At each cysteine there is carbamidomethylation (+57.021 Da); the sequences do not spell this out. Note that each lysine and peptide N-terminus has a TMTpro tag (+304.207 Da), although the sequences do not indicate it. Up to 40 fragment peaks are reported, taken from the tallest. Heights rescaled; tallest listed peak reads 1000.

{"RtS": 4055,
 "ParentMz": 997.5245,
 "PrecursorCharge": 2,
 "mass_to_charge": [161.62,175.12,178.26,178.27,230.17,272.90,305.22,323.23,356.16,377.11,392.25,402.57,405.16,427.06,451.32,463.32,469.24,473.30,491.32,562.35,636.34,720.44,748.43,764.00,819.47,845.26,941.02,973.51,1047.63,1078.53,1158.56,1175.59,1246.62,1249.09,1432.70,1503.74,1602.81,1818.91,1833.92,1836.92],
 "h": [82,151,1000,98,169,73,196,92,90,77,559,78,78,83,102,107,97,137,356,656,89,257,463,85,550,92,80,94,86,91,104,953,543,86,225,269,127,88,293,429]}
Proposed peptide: SVAWAPSGNLLATCSR
Estimated confidence: fairly high, 90%
Runners-up: none
Modified residues: only the fixed ones
Elemental formula: C80[13C]7H141N23[15N]2O26S
Precursor error: -1.6 ppm
Intensity explained: 65%
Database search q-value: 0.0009
Protein match: Probable cytosolic iron-sulfur protein assembly protein CIAO1 (Ciao1, Q99KN2)
Residues: 110-125
Observed mass: 1993.034 Da
Residues the ladder does not order: S7-S15
Labelled peaks:
y1	175.12
intact tag	305.22
internal PSGN	356.16
b1	392.25
y3-NH3	405.16
a2	463.32
internal PSGNL	469.24
b2-H2O	473.30
b2	491.32
b3	562.35
a4	720.44
b4	748.43
b5	819.47
y10	1078.53
y11-NH3	1158.56
y11	1175.59
y12	1246.62
y13	1432.70
y14	1503.74
y15	1602.81

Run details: The sample was prepared from Mus musculus. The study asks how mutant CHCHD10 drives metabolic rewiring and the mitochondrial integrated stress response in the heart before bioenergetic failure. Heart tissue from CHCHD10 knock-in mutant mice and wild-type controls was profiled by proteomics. The sample: material: heart. The protease here was trypsin. The instrument in this experiment was Orbitrap Fusion Lumos; ions were fragmented by HCD.